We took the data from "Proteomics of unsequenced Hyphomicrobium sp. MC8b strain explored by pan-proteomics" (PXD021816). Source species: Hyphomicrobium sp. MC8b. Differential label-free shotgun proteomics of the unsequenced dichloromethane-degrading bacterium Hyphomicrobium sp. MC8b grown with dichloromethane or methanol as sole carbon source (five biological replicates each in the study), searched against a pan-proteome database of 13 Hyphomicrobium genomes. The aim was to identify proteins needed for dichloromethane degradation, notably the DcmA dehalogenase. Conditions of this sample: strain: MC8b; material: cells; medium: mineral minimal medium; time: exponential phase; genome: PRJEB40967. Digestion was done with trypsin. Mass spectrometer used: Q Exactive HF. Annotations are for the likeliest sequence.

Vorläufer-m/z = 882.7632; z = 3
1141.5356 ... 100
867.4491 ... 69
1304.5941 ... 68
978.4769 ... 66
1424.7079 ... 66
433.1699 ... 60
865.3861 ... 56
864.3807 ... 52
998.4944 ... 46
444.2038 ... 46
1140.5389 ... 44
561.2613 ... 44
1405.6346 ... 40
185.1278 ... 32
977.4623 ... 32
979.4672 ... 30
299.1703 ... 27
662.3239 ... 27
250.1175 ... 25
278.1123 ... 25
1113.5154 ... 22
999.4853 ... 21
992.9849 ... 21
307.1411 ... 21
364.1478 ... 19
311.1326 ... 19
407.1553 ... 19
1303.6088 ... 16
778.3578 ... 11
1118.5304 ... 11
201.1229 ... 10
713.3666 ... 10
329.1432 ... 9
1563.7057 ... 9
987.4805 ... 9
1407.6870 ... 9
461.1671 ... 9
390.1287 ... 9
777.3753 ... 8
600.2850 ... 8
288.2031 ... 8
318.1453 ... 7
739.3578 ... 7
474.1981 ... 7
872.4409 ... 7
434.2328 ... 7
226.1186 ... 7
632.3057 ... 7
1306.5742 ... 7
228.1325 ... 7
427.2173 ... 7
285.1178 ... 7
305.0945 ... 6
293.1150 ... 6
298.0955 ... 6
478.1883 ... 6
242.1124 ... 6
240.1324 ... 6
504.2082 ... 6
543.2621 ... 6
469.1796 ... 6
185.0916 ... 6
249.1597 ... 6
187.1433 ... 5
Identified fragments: b2 = 185.1278 | int GLG = 228.1325 | int AP(ox)G = 242.1124 | b3 = 299.1703 | y2 = 307.1411 | int P(ox)GF = 318.1453 | int YEA = 364.1478 | int NYE = 407.1553 | int PTID = 427.2173 | int P(ox)GFD = 433.1699 | y8(2+) = 434.2328 | y3 = 444.2038 | y4 = 543.2621 | y5 = 600.2850 | b6 = 662.3239 | y6 = 713.3666 | y8 = 867.4491 | b9 = 979.4672 | y18(2+) = 992.9849 | y9 = 998.4944 | y10 = 1113.5154 | y13-NH3 = 1407.6870 | y13 = 1424.7079
Putative IDs:
- ALNYEAP(ox)GFDKPTIDMPGLGVHC(cam)K [0.99]
Share of listed intensity explained: 41%; Backbone bonds with an ion: 13 of 23; Precursor neutral mass: 2645.268 Da